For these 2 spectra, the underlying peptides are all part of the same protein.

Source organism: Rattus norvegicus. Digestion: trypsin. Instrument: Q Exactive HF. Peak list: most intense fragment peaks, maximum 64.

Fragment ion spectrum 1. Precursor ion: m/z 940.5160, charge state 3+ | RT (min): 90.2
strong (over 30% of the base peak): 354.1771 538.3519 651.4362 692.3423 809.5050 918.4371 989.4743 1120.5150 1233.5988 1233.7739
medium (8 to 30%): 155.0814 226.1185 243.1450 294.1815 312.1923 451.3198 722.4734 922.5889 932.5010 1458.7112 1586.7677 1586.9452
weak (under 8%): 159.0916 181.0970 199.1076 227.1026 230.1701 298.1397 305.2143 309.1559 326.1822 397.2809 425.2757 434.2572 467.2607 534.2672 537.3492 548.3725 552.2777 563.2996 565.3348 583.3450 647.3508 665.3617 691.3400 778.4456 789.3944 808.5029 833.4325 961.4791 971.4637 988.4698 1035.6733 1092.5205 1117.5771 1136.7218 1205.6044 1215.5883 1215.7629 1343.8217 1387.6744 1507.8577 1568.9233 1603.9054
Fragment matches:
m/z 451.3198: y1 +K(+304.21)
m/z 538.3519: y2 +S
m/z 651.4362: y3 +I
m/z 722.4734: y4 +A
m/z 809.5050: y5 +S
m/z 922.5889: y6 +I
m/z 1035.6733: y7 +L
m/z 1136.7218: y8 +T
m/z 1233.7739: y9 +P
m/z 1586.9452: y13
m/z 434.2572: b1 +(+304.21)-E
m/z 563.2996: b2 +E
m/z 692.3423: b3 +E
m/z 789.3944: b4 +P
m/z 918.4371: b5 +E
m/z 989.4743: b6 +A
m/z 1120.5150: b7 +M
m/z 1233.5988: b8 +L
m/z 1387.6744: b10 +PG
m/z 1458.7112: b11 +A
m/z 1586.7677: b12 +Q
m/z 1215.7629: y9-18
m/z 1343.8217: y10-18
m/z 1568.9233: y13-18
m/z 971.4637: b6-18
m/z 1215.5883: b8-18
m/z 961.4791: a6
m/z 1092.5205: a7
m/z 1205.6044: a8
m/z 155.0814: internal-PG
m/z 181.0970: internal-PT-18
m/z 199.1076: internal-PT
m/z 226.1185: internal-QP
m/z 227.1026: internal-EP
m/z 294.1815: internal-PTL-18
m/z 298.1397: internal-PEA
m/z 312.1923: internal-PTL
m/z 354.1771: internal-PGAQ
m/z 425.2757: internal-PTLI
m/z 552.2777: internal-PGAQPT
m/z 583.3450: internal-PTLISA
m/z 305.2143: tag ion
Sequence: (+304.21)-EEEPEAMLPGAQPTLISAISK(+304.21)
P(correct): 99%
Competing matches: none close

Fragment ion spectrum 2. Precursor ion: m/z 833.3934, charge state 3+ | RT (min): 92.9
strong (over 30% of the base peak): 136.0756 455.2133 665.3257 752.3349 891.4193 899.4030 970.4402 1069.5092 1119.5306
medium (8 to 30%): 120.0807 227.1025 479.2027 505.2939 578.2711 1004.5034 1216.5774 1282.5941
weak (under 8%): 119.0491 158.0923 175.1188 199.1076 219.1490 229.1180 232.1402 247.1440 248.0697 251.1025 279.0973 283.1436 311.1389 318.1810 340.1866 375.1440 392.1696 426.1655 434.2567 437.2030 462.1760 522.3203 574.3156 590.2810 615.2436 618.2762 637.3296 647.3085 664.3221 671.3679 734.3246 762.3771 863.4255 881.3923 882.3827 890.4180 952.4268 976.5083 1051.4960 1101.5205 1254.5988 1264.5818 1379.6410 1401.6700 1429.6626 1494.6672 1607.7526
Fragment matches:
m/z 175.1188: y1 +R
m/z 232.1402: y2 +G
m/z 392.1696: y3 +C(+57.02)
m/z 479.2027: y4 +S
m/z 578.2711: y5 +V
m/z 752.3349: y7 +SS
m/z 899.4030: y8 +F
m/z 970.4402: y9 +A
m/z 1069.5092: y10 +V
m/z 1216.5774: y11 +F
m/z 1379.6410: y12 +Y
m/z 1494.6672: y13 +D
m/z 1607.7526: y14 +L
m/z 434.2567: b1 +(+304.21)-E
m/z 505.2939: b2 +A
m/z 665.3257: b3 +C(+57.02)
m/z 762.3771: b4 +P
m/z 891.4193: b5 +E
m/z 1004.5034: b6 +L
m/z 1119.5306: b7 +D
m/z 1282.5941: b8 +Y
m/z 1429.6626: b9 +F
m/z 158.0923: y1-17
m/z 375.1440: y3-17
m/z 462.1760: y4-17
m/z 734.3246: y7-18
m/z 881.3923: y8-18
m/z 882.3827: y8-17
m/z 952.4268: y9-18
m/z 1051.4960: y10-18
m/z 647.3085: b3-18
m/z 1101.5205: b7-18
m/z 1264.5818: b8-18
m/z 637.3296: a3
m/z 863.4255: a5
m/z 976.5083: a6
m/z 1254.5988: a8
m/z 1401.6700: a9
m/z 199.1076: internal-PE-28
m/z 219.1490: internal-FV-28
m/z 227.1025: internal-PE
m/z 229.1180: internal-LD
m/z 247.1440: internal-FV
m/z 248.0697: internal-SC(+57.02)
m/z 251.1025: internal-DY-28
m/z 279.0973: internal-DY
m/z 283.1436: internal-YF-28
m/z 311.1389: internal-YF
m/z 318.1810: internal-FVA
m/z 340.1866: internal-PEL
m/z 426.1655: internal-DYF
m/z 455.2133: internal-PELD
m/z 618.2762: internal-PELDY
m/z 120.0807: imm. F
m/z 136.0756: imm. Y
Sequence: (+304.21)-EAC(+57.02)PELDYFVAFSSVSC(+57.02)GR
P(correct): 99%
Competing matches: none close

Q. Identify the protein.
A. Fatty acid synthase (Fasn, P12785).